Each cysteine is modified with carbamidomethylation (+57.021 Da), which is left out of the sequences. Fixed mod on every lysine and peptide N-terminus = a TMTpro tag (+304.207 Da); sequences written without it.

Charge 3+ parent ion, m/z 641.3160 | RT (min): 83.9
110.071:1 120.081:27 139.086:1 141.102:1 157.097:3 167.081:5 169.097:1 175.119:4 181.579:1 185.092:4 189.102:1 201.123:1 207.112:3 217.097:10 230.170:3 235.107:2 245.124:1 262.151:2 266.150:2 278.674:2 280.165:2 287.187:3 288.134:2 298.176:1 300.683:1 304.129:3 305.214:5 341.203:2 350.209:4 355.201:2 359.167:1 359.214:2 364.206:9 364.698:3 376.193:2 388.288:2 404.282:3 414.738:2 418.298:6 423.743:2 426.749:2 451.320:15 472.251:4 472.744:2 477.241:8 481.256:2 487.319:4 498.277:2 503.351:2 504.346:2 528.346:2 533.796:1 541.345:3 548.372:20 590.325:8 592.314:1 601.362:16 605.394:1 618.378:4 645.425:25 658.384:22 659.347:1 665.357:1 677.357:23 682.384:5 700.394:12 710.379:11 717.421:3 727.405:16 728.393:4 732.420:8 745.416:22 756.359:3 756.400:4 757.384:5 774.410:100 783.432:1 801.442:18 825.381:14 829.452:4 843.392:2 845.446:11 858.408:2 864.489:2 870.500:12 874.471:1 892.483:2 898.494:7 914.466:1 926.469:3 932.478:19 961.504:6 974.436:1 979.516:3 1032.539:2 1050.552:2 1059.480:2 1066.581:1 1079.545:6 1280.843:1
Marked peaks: 175.119 is y1 | 262.151 is y2 | 376.193 is y3 | 477.241 is y4 | 590.325 is y5 | 677.357 is y6 | 774.410 is y7 | 845.446 is y8 | 932.478 is y9 | 1079.545 is y10 | 418.298 is b1 | 756.359 is b4 | 843.392 is b5 | 245.124 is y2-NH3 | 359.167 is y3-NH3 | 659.347 is y6-H2O | 756.400 is y7-H2O | 757.384 is y7-NH3 | 914.466 is y9-H2O | 487.319 is b2-H3PO4 | 601.362 is b3-H3PO4 | 658.384 is b4-H3PO4 | 745.416 is b5-H3PO4 | 825.381 is b5-H2O | 892.483 is b6-H3PO4 | 979.516 is b7-H3PO4 | 1059.480 is b7-H2O | 1050.552 is b8-H3PO4 | 141.102 is internal AP-CO | 157.097 is internal PS-CO | 167.081 is internal PS-H2O | 169.097 is internal AP | 185.092 is internal PS | 201.123 is internal SL | 207.112 is internal SF-CO | 217.097 is internal SF-H2O | 235.107 is internal SF | 280.165 is internal PSL-H2O | 298.176 is internal PSL | 120.081 is immonium F | 305.214 is tag ion
Sequence: LS(+79.97)NGSFSAPSLTNSR, 0.99
PTMs: phosphorylation on S2 | Elemental formula: C72[13C]7H130N21[15N]2O30P | Mass error: -0.3 ppm | Share of listed intensity explained: 58% | Protein: Serine/threonine-protein kinase D3 (Prkd3, Q8K1Y2) | Species: Mus musculus | Residues the ladder does not order: S2-G4

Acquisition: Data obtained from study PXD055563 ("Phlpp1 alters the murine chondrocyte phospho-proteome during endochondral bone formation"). Source species: Mus musculus. Recorded for this sample: material: chondrocytes; extract: phosphopeptide enriched (Fe-NTA); fraction: 12. The proteins underwent trypsin digestion. Spectrometer: Orbitrap Fusion Lumos.